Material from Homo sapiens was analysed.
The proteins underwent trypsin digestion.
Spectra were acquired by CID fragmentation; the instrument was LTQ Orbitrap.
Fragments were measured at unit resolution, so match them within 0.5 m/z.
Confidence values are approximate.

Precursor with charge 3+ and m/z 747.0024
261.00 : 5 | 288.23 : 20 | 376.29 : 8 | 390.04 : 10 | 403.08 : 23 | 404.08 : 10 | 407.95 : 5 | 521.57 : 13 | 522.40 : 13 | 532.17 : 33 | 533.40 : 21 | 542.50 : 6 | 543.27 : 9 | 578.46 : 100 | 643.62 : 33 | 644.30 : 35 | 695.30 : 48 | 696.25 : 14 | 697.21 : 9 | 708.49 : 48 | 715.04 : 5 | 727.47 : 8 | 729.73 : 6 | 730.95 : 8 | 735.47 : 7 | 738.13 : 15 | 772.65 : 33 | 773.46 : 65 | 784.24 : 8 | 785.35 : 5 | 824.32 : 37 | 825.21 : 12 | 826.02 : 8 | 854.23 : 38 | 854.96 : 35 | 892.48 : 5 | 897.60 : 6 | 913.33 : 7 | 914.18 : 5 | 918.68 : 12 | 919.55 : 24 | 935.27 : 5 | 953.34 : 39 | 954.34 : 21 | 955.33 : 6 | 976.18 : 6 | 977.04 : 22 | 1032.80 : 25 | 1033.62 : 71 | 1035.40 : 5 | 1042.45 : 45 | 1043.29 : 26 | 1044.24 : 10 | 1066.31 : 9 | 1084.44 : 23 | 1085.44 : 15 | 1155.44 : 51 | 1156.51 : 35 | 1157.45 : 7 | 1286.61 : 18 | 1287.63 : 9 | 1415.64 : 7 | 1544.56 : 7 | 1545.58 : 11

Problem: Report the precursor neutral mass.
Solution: It is 2237.985 Da, since (m/z − 1.00728) × 3 gives that value.

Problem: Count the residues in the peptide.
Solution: It contains 15 residues.

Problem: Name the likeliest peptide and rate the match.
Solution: (+229.16)-DEYFEEIMEEYEDIR
P(correct): 99%
Runners-up: nothing close

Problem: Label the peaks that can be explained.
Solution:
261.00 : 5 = n/a | 288.23 : 20 = y2+ | 376.29 : 8 = n/a | 390.04 : 10 = n/a | 403.08 : 23 = y3+ | 404.08 : 10 = n/a | 407.95 : 5 = n/a | 521.57 : 13 = n/a | 522.40 : 13 = n/a | 532.17 : 33 = y4+ | 533.40 : 21 = n/a | 542.50 : 6 = n/a | 543.27 : 9 = n/a | 578.46 : 100 = b7++ | 643.62 : 33 = b8++ | 644.30 : 35 = n/a | 695.30 : 48 = y5+ | 696.25 : 14 = y5+ 13C | 697.21 : 9 = n/a | 708.49 : 48 = b9++ | 715.04 : 5 = n/a | 727.47 : 8 = n/a | 729.73 : 6 = n/a | 730.95 : 8 = n/a | 735.47 : 7 = n/a | 738.13 : 15 = n/a | 772.65 : 33 = b10++ | 773.46 : 65 = n/a | 784.24 : 8 = b4+ | 785.35 : 5 = n/a | 824.32 : 37 = y6+ | 825.21 : 12 = y6+ 13C | 826.02 : 8 = n/a | 854.23 : 38 = b11++ | 854.96 : 35 = n/a | 892.48 : 5 = n/a | 897.60 : 6 = n/a | 913.33 : 7 = b5+ | 914.18 : 5 = b5+ 13C | 918.68 : 12 = b12++ | 919.55 : 24 = n/a | 935.27 : 5 = y7-H2O+ | 953.34 : 39 = y7+ | 954.34 : 21 = y7+ 13C | 955.33 : 6 = n/a | 976.18 : 6 = n/a | 977.04 : 22 = n/a | 1032.80 : 25 = b14++ | 1033.62 : 71 = n/a | 1035.40 : 5 = n/a | 1042.45 : 45 = b6+ | 1043.29 : 26 = b6+ 13C | 1044.24 : 10 = n/a | 1066.31 : 9 = n/a | 1084.44 : 23 = y8+ | 1085.44 : 15 = y8+ 13C | 1155.44 : 51 = b7+ | 1156.51 : 35 = b7+ 13C | 1157.45 : 7 = n/a | 1286.61 : 18 = b8+ | 1287.63 : 9 = b8+ 13C | 1415.64 : 7 = b9+ | 1544.56 : 7 = b10+ | 1545.58 : 11 = n/a